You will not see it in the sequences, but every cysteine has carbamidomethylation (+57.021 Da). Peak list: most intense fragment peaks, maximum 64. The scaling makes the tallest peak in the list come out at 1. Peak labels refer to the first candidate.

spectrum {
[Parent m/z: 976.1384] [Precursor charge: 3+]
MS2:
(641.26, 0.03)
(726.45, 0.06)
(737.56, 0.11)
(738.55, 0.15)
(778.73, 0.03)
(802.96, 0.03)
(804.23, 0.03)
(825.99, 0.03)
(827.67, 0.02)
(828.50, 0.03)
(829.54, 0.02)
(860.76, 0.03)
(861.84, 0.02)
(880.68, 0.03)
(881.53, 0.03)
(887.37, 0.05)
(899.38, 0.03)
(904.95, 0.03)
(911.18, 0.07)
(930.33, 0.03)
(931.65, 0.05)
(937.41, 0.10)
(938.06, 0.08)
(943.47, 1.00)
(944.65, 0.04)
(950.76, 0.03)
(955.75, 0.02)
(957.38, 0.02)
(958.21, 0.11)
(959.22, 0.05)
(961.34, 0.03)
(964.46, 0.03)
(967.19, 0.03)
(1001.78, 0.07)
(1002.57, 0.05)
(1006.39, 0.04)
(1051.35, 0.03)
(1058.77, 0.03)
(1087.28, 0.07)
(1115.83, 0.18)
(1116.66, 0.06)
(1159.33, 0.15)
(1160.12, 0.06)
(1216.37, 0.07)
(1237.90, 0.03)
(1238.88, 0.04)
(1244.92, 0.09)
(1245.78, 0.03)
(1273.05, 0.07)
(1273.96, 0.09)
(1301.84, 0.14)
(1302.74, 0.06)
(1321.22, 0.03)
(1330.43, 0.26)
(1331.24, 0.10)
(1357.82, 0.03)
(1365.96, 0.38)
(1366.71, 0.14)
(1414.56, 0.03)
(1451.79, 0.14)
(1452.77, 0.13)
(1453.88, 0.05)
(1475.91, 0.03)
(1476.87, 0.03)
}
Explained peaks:
958.21	y19++
1087.28	y22++
1115.83	y23++
1159.33	y24++
1244.92	y26++
1273.05	y27++
1301.84	y28++
1330.43	y29++
1365.96	y30++
943.47	y31+++
Plausible peptides:
- VPAGGGGNSGGNSGGSGSAAQMSNPVFPVRPR (prob. 0.99)
PTMs: none | Calculated monoisotopic mass: 2925.3900 Da | Precursor error: +1.2 ppm | Matched intensity: 48% | Bonds covered: 10 of 31 | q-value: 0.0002 | Protein match: Uncharacterized protein (CHLRE_03g193050v5, A0A2K3DYG2) | Residues: 180-211 | Taxon: Chlamydomonas reinhardtii

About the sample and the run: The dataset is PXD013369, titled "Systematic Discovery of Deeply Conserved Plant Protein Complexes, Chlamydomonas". organism=Chlamydomonas reinhardtii. Sample conditions: run type: fraction series; strain: UTEX 2337 (cell wall-less); material: whole cells; extract: nuclear extract (CelLytic PN kit); method: size exclusion fractionation (BioSep-SEC-s4000), Orbitrap Fusion; fraction: 27. Digestion of the proteins employed trypsin. Fragment m/z values are accurate only to about 0.5.